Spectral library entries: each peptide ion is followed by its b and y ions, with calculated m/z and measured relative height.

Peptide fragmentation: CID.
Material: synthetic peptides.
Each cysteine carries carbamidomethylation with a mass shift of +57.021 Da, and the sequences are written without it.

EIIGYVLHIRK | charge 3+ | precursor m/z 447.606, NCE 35
147.1128; 1 y1
152.1106; 1 y2++
243.1339; 4 b2
277.1821; 3 y4++
303.2139; 1 y2
356.2180; 1 b3
413.2395; 1 b4
416.2980; 2 y3
463.2607; 1 b8++
519.8027; 1 b9++
549.8428; 100 y9++
553.3569; 1 y4
576.3028; 1 b5
606.3848; 1 y10++
666.4410; 1 y5
675.3712; 1 b6
765.5094; 1 y6
788.4553; 1 b7
925.5142; 1 b8
928.5727; 1 y7
985.5942; 1 y8
1038.5983; 1 b9

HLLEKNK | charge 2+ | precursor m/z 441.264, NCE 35
147.1128; 4 y1
247.1421; 1 b4++
251.1503; 83 b2
261.1557; 13 y2
311.1896; 1 b5++
316.1923; 1 y5++
364.2343; 9 b3
368.2110; 4 b6++
372.7343; 7 y6++
389.2507; 12 y3
493.2769; 17 b4
518.2933; 11 y4
621.3719; 19 b5
631.3774; 100 y5
735.4148; 7 b6
744.4614; 29 y6

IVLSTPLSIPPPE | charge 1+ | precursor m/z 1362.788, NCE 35
413.2758; 1 b4
439.2187; 100 y4
514.3235; 2 b5
552.3028; 3 y5
611.3763; 2 b6
639.3348; 1 y6
724.4603; 6 b7
811.4924; 11 b8
849.4716; 22 y8
924.5764; 87 b9
950.5193; 3 y9
1021.6292; 4 b10
1037.5514; 3 y10
1118.6820; 3 b11
1150.6354; 3 y11
1215.7347; 4 b12
1249.7039; 1 y12

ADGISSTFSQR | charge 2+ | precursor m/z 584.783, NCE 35
175.1190; 1 y1
187.0713; 1 b2
244.0928; 7 b3
303.1775; 3 y2
319.6665; 1 y5++
357.1768; 17 b4
363.1825; 1 y6++
390.2096; 14 y3
406.6985; 1 y7++
444.2089; 6 b5
463.2405; 1 y8++
491.7513; 9 y9++
531.2409; 4 b6
537.2780; 14 y4
549.2647; 3 y10++
632.2886; 3 b7
638.3256; 14 y5
725.3577; 26 y6
779.3570; 4 b8
812.3897; 100 y7
866.3890; 1 b9
925.4738; 2 y8
982.4952; 3 y9
994.4476; 2 b10
1097.5222; 1 y10

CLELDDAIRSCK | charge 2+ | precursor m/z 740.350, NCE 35
274.1220; 25 b2
307.1435; 7 y2
367.7025; 7 y6++
394.1755; 16 y3
403.1646; 90 b3
425.2160; 10 y7++
516.2487; 23 b4
539.2715; 19 y9++
550.2766; 76 y4
587.2820; 4 b10++
603.7928; 39 y10++
631.2756; 58 b5
660.3348; 31 y11++
663.3607; 44 y5
667.2974; 34 b11++
734.3978; 57 y6
746.3026; 5 b6
817.3397; 14 b7
849.4247; 100 y7
930.4237; 15 b8
964.4517; 81 y8
1077.5358; 77 y9
1086.5248; 26 b9
1173.5569; 8 b10
1206.5784; 61 y10
1319.6624; 1 y11
1333.5875; 21 b11